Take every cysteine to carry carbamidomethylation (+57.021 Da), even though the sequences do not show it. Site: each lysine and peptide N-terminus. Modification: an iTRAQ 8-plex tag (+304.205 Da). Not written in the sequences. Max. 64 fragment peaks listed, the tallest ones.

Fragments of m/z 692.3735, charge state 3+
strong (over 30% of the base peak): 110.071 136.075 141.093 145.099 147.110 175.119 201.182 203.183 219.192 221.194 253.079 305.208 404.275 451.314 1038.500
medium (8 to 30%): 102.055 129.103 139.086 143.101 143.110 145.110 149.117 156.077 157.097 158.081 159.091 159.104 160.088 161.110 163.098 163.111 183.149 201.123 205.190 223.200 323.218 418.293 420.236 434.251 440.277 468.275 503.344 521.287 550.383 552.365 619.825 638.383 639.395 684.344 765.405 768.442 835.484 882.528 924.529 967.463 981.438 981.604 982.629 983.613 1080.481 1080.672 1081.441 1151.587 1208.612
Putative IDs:
#1 ESPFSN(+0.98)AIGVESTK (prob. 0.98)
Explained intensity: 23% | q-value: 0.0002 | Species: Penaeus vannamei | Order not fixed by the main ion series: P3-F4, S5-N6
Identified fragments: immonium E at 102.055, b1 at 434.251, y1 at 451.314, b2 at 521.287, y2 at 552.365, y3 at 639.395, b4 at 765.405, y4 at 768.442, y6 at 924.529, b6 at 967.463, b7 at 1038.500, b8 at 1151.587, b9 at 1208.612

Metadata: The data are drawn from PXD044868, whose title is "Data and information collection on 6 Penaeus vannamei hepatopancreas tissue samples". The sample was sourced from Penaeus vannamei. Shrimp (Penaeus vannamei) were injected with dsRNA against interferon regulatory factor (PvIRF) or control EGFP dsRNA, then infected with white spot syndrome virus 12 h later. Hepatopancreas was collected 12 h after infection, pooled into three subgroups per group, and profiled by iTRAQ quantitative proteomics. Experimental condition: material: hepatopancreas; treatment: white spot syndrome virus infection; time: 12 h post infection. The protein sample was treated with trypsin for digestion. The instrument was Q Exactive HF.